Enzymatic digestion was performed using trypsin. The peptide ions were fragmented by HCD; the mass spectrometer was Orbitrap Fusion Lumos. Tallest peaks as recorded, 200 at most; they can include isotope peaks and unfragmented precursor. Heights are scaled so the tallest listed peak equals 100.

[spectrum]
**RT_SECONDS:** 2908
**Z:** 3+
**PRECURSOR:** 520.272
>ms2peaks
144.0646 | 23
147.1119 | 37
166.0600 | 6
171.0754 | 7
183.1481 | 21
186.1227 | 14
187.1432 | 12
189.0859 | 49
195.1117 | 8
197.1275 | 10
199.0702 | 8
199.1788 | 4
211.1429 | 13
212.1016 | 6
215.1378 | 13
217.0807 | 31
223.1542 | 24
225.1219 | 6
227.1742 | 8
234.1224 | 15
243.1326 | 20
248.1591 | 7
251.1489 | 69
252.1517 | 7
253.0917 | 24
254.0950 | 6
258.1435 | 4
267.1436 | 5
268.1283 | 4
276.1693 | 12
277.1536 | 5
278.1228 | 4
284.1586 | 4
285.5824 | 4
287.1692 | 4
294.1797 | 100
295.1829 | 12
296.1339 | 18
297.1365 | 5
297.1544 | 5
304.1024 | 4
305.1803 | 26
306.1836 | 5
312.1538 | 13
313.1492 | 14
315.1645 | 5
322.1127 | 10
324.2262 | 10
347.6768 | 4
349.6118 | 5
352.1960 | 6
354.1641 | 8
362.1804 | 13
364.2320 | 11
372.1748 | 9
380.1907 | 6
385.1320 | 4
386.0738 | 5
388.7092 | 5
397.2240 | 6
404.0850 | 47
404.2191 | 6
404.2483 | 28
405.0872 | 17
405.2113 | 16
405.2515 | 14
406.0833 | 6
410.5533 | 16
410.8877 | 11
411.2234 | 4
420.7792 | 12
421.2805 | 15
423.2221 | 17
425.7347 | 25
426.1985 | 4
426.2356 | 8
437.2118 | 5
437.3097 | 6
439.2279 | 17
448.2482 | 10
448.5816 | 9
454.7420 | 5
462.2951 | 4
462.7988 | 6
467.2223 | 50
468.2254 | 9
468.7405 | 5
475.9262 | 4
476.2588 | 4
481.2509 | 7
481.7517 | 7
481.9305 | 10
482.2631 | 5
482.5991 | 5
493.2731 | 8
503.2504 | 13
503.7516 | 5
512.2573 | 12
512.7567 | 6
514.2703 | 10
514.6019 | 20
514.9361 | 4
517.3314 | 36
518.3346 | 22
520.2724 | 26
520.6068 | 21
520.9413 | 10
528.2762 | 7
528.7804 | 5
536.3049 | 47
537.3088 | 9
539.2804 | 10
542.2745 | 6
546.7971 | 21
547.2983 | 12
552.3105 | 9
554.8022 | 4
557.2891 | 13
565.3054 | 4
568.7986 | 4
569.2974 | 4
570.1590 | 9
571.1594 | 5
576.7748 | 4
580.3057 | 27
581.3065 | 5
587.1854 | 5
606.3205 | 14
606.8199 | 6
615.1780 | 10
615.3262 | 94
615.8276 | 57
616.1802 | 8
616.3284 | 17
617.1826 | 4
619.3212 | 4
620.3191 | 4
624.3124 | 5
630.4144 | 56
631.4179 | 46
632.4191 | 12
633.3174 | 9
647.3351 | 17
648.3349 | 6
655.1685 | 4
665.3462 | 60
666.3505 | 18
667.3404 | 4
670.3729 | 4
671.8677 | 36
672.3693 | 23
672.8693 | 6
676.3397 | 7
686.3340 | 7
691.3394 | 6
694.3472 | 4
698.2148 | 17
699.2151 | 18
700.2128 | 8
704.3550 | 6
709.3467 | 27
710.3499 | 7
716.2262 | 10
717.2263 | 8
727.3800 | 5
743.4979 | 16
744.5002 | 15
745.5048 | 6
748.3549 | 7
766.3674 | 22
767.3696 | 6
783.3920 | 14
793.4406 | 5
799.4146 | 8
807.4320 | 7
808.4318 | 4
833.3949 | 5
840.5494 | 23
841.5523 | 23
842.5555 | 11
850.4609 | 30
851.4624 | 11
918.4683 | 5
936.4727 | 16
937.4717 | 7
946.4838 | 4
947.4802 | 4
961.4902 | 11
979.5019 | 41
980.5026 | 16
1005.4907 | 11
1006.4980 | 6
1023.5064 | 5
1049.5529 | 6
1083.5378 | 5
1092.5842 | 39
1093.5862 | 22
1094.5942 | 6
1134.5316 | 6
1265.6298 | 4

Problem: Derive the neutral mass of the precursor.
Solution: 1557.794 Da, obtained as 3 × (m/z − 1.00728).

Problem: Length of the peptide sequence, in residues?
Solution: It contains 13 residues.

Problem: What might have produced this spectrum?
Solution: DTLHLEGKELEFK
Assignment confidence: 99%

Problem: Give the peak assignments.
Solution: 147.1119 [y1], 186.1227 [GK internal], 187.1432 [TL-CO internal], 189.0859 [a2], 197.1275 [TL-H2O internal], 199.0702 [b2-H2O], 215.1378 [TL internal], 217.0807 [b2], 223.1542 [LH-CO internal], 225.1219 [LE-H2O internal], 243.1326 [LE internal], 251.1489 [LH internal], 252.1517 [LH internal M+1], 258.1435 [KE internal], 276.1693 [y2-H2O], 277.1536 [y2-NH3], 294.1797 [y2], 295.1829 [y2 M+1], 297.1544 [EGK-H2O internal], 312.1538 [b3-H2O], 315.1645 [EGK internal], 352.1960 [TLH internal], 354.1641 [ELE-H2O internal], 362.1804 [HLE-H2O internal], 364.2320 [LHL internal], 372.1748 [ELE internal], 380.1907 [HLE internal], 388.7092 [y6-NH3²⁺], 397.2240 [y6²⁺], 405.2113 [y3-H2O], 410.5533 [y10³⁺], 410.8877 [y10³⁺ M+1], 411.2234 [y10³⁺ M+2], 423.2221 [y3], 425.7347 [y7²⁺], 426.2356 [y7²⁺ M+1], 437.2118 [HLEG internal], 439.2279 [a4], 448.2482 [y11³⁺], 448.5816 [y11³⁺ M+1], 467.2223 [b4], 468.2254 [b4 M+1], 481.2509 [y8-H2O²⁺], 481.7517 [y8-H2O²⁺ M+1], 481.9305 [y12³⁺], 482.2631 [y12³⁺ M+1], 482.5991 [y12³⁺ M+2], 493.2731 [LHLE internal], 503.2504 [b9-H2O²⁺], 503.7516 [b9-H2O²⁺ M+1], 512.2573 [b9²⁺], 512.7567 [b9²⁺ M+1], 514.2703 [p-H2O³⁺], 514.6019 [p-NH3³⁺], 514.9361 [p-NH3³⁺ M+1], 520.2724 [p³⁺], 520.6068 [p³⁺ M+1], 520.9413 [p³⁺ M+2], 536.3049 [y4], 537.3088 [y4 M+1], 546.7971 [y9²⁺], 547.2983 [y9²⁺ M+1], 552.3105 [a5], 568.7986 [b10²⁺], 569.2974 [b10²⁺ M+1], 580.3057 [b5], 581.3065 [b5 M+1], 606.3205 [y10-H2O²⁺], 606.8199 [y10-H2O²⁺ M+1], 615.3262 [y10²⁺], 615.8276 [y10²⁺ M+1], 616.3284 [y10²⁺ M+2], 624.3124 [b11-H2O²⁺], 633.3174 [b11²⁺], 647.3351 [y5-H2O], 648.3349 [y5-H2O M+1], 665.3462 [y5], 666.3505 [y5 M+1], 671.8677 [y11²⁺], 672.3693 [y11²⁺ M+1], 672.8693 [y11²⁺ M+2], 691.3394 [b6-H2O], 709.3467 [b6], 710.3499 [b6 M+1], 748.3549 [b7-H2O], 766.3674 [b7], 767.3696 [b7 M+1], 793.4406 [y6], 850.4609 [y7], 851.4624 [y7 M+1], 961.4902 [y8-H2O], 979.5019 [y8], 980.5026 [y8 M+1], 1005.4907 [b9-H2O], 1006.4980 [b9-H2O M+1], 1023.5064 [b9], 1092.5842 [y9], 1093.5862 [y9 M+1], 1094.5942 [y9 M+2], 1265.6298 [b11]